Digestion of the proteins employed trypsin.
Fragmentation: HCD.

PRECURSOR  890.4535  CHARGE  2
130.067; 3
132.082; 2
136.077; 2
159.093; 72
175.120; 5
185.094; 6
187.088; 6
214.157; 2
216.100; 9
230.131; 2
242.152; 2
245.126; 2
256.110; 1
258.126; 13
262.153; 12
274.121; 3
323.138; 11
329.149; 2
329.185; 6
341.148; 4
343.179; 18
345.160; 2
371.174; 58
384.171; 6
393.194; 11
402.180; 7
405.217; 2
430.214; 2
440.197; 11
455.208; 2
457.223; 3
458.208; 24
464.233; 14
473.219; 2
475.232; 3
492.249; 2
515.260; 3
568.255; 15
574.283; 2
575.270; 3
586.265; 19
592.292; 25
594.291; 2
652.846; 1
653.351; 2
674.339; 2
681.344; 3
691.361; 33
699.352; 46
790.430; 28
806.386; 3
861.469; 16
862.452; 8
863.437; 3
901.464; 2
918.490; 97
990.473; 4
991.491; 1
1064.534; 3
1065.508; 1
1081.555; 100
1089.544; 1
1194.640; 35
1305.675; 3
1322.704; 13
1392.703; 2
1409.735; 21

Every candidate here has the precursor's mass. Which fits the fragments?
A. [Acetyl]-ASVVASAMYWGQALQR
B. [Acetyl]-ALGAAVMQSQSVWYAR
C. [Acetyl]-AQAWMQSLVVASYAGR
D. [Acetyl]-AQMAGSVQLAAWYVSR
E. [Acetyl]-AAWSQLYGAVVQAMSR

Answer: E

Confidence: 0.99
Fragment ions:
- 136.077: immonium Y
- 159.093: immonium W
- 175.120: y1
- 185.094: b2
- 214.157: int(QL-CO)
- 216.100: int(SQ)
- 230.131: int(AW-CO)
- 242.152: int(QL)
- 245.126: y2-NH3
- 256.110: int(WS-H2O)
- 258.126: int(AW)
- 262.153: y2
- 274.121: int(WS)
- 329.185: int(SQL)
- 343.179: a3
- 345.160: int(AWS)
- 371.174: b3
- 384.171: int(WSQ-H2O)
- 393.194: y3
- 402.180: int(WSQ)
- 405.217: int(QLY)
- 430.214: a4
- 440.197: b4-H2O
- 458.208: b4
- 464.233: y4
- 473.219: int(AWSQ)
- 492.249: int(SQLY)
- 568.255: b5-H2O
- 574.283: y5-H2O
- 575.270: y5-NH3
- 586.265: b5
- 592.292: y5
- 652.846: y12-H2O++
- 674.339: y6-NH3
- 681.344: b6-H2O
- 691.361: y6
- 699.352: b6
- 790.430: y7
- 861.469: y8
- 901.464: y9-NH3
- 918.490: y9
- 990.473: b9
- 1064.534: y10-NH3
- 1081.555: y10
- 1089.544: b10
- 1194.640: y11
- 1305.675: y12-NH3
- 1322.704: y12
- 1392.703: y13-NH3
- 1409.735: y13